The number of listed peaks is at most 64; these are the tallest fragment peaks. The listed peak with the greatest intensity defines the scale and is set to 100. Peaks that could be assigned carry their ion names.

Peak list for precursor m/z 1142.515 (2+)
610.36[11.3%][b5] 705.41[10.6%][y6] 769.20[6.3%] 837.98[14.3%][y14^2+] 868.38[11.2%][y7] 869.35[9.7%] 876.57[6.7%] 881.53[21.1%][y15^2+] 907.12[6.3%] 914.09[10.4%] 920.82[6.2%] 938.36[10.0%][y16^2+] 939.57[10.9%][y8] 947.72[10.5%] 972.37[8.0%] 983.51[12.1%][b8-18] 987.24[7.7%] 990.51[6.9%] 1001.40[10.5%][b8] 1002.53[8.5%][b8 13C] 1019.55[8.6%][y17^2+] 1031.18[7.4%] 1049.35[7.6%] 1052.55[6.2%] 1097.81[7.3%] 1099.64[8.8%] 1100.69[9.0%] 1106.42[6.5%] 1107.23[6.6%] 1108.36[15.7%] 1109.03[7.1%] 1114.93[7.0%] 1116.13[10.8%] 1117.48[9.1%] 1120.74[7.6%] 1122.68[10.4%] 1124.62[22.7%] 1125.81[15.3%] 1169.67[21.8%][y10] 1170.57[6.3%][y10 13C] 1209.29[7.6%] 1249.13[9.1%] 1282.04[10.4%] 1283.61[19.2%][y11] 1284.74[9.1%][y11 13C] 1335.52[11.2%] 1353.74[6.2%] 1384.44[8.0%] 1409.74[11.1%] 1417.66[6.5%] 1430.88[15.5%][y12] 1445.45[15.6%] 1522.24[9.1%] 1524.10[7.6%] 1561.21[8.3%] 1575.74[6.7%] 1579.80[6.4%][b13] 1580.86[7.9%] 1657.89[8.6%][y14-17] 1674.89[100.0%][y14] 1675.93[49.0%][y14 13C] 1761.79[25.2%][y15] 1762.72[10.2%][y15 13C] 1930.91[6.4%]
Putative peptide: MDYLSPFFNETAYC[Carbamidomethyl]LGVEK
ID confidence: very strong, 99%
Monoisotopic mass: 2283.0228 Da
Intensity explained: 52%
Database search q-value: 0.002
Protein match: NADH-quinone oxidoreductase subunit D (nuoD, P9WJH5)
Observed mass: 2283.015 Da

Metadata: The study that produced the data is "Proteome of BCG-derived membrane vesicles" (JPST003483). Material from Mycobacterium tuberculosis variant bovis BCG was analysed. Conditions of this sample: strain: BCG; material: membrane vesicles; extract: SDS-PAGE in-gel tryptic digest. Proteolytic enzyme: trypsin. The mass spectrometer used for acquisition was LTQ Orbitrap Velos Pro. Fragment masses are of low resolution, good to about 0.5 m/z.